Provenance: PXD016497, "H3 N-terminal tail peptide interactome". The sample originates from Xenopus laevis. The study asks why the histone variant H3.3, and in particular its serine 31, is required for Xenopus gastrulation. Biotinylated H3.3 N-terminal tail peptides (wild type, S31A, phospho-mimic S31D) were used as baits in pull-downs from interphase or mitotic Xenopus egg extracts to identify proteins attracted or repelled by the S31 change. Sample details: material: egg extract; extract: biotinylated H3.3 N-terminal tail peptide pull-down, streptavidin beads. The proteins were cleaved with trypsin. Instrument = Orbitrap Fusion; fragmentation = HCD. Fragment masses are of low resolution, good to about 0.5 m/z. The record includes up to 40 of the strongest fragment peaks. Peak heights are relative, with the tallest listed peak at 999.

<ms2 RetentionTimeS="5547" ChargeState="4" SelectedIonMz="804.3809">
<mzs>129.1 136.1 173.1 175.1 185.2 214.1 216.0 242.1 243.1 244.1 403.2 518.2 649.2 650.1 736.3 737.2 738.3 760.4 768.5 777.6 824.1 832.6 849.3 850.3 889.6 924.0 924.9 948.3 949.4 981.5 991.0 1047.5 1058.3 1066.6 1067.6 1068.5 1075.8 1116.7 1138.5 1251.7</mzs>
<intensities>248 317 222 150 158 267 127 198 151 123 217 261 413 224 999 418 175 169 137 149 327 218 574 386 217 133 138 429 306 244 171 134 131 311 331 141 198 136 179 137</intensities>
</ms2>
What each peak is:
175.1,y1 +R
403.2,y3 +NN
518.2,y4 +D
649.2,y5 +M
736.3,y6 +S
849.3,y7 +L
948.3,y8 +V
1047.5,y9 +V
242.1,b2 +QL
889.6,b14++
824.1,b13-H2O++
924.0,b15-H2O++
981.5,b16-H2O++
214.1,a2
136.1,imm. Y
650.1,y5 M+1
737.2,y6 M+1
850.3,y7 M+1
949.4,y8 M+1
Best hit: QLYEEELREMQSQISDTSVVLSMDNNR 90%
Modified residues: none
Formula: C132H216N38O51S2
Monoisotopic mass: 3213.4918 Da
Bonds covered: 10 of 26
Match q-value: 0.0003
Order not shown by the fragments: Q1-L2, Y3-I14, S15-S18